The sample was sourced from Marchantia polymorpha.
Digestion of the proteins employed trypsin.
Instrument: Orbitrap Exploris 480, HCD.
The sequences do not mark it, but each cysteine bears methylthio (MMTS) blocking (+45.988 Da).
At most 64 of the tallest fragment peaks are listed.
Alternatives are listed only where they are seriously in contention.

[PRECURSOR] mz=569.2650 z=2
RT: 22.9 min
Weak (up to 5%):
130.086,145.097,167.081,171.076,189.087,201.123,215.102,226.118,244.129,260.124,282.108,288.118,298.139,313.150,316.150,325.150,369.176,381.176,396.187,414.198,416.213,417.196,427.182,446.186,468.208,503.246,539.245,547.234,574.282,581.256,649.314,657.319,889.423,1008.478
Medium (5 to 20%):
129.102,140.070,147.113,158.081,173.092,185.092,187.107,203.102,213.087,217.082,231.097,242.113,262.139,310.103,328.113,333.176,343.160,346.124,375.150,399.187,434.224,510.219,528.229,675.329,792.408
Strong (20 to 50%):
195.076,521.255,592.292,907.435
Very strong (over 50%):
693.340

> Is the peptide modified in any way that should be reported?
No modifications to list.

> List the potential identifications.
1. ETDVTASTADK [99%]

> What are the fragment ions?
mz,ion
693.340,y7
592.292,y6
521.255,y5
907.435,y9
187.107,internal-DV-CO
328.113,b3-H2O
792.408,y8
262.139,y2
203.102,a2
434.224,y4
333.176,y3
213.087,b2-H2O
346.124,b3
528.229,b5-H2O
147.113,y1
231.097,b2
675.329,y7-H2O
242.113,internal-TAS-H2O
129.102,y1-H2O
173.092,internal-TA
375.150,internal-STAD
217.082,internal-TD
201.123,internal-VT
316.150,y3-NH3
130.086,y1-NH3
427.182,b4-H2O
260.124,internal-TAS
215.102,internal-DV
189.087,internal-ST
288.118,internal-TAD
1008.478,y10
503.246,y5-H2O
417.196,y4-NH3
574.282,y6-H2O
889.423,y9-H2O
244.129,y2-H2O
145.097,internal-TA-CO
171.076,internal-ST-H2O
416.213,y4-H2O

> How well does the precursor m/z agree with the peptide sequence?
Against the calculated m/z of 569.2671, the error is -3.7 ppm.

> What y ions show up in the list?
y1, y2, y3, y4, y5, y6, y7, y8, y9 and y10.